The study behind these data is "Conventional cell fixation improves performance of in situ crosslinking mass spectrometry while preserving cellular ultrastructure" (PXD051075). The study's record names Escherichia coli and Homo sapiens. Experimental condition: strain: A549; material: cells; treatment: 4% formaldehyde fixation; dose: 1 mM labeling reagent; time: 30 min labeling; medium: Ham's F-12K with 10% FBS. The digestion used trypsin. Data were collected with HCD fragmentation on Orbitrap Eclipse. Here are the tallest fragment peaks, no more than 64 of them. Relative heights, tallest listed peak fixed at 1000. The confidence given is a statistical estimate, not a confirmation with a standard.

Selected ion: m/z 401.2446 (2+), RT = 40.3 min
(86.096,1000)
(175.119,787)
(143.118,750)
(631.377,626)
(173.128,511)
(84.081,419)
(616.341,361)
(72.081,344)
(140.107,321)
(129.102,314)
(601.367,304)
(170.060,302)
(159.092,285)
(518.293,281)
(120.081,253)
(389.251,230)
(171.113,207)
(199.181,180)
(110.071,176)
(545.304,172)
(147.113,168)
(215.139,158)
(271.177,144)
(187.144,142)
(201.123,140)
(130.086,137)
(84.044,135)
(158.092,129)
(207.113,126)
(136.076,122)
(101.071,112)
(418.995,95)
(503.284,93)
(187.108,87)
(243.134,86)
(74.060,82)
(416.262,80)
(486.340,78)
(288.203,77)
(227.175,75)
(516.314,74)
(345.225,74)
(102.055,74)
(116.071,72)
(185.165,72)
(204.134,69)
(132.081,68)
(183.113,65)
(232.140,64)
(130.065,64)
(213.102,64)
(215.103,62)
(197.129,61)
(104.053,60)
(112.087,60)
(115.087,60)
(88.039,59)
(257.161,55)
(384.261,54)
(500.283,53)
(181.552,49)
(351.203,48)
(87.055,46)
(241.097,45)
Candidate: AVLETIR
How sure: 0.85
Other candidates: TVDVIVR, 0.10
More than one peptide fits the precursor and some of the fragments.
Modifications: none
Chemical formula: C35H64N10O11
Neutral mass: 800.475 Da
Order taken from the database: A1-V2
Labelled peaks for the leading candidate: Imm-V = 72.081, Imm-T = 74.060, Imm-E-H2O = 84.044, Imm-L/I = 86.096, Imm-E = 102.055, Imm-R-NH3 = 112.087, a2 = 143.118, y1-NH3 = 158.092, b2 = 171.113, y1 = 175.119, int(TI-CO) = 187.144, int(TI-H2O) = 197.129, int(TI) = 215.139, int(LE) = 243.134, y2-NH3 = 271.177, y2 = 288.203, y3 = 389.251, y4-H2O = 500.283, y4 = 518.293, y5 = 631.377